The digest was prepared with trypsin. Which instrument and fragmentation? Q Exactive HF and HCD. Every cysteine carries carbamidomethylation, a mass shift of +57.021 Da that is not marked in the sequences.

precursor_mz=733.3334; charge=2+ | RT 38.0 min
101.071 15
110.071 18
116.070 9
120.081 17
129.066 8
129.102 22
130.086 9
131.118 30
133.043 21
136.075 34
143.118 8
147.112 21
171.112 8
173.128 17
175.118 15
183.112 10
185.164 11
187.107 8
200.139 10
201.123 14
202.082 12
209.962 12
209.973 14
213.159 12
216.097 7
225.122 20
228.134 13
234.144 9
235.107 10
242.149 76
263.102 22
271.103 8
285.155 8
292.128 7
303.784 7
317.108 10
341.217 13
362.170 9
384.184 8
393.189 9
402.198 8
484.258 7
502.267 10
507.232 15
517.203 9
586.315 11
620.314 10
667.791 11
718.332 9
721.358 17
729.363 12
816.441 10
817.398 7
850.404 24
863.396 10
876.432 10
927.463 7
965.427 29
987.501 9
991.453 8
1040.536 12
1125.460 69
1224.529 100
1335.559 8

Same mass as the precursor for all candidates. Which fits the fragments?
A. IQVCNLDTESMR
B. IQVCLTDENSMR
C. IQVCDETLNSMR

Candidate C, IQVCDETLNSMR. b and y ions with a match: 7 for A, 8 for B and 11 for C.

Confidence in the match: fairly confident, 90%
Fragment matches: 101.071 -> Imm-Q, 133.043 -> Imm-C(cam), 175.118 -> y1+, 200.139 -> QV-CO internal, 202.082 -> NS internal, 225.122 -> b2-NH3+, 228.134 -> QV internal, 242.149 -> b2+, 341.217 -> b3+, 393.189 -> y3+, 507.232 -> y4+, 620.314 -> y5+, 667.791 -> y11-H2O++, 721.358 -> y6+, 850.404 -> y7+, 965.427 -> y8+, 1125.460 -> y9+, 1224.529 -> y10+, 1335.559 -> y11-NH3+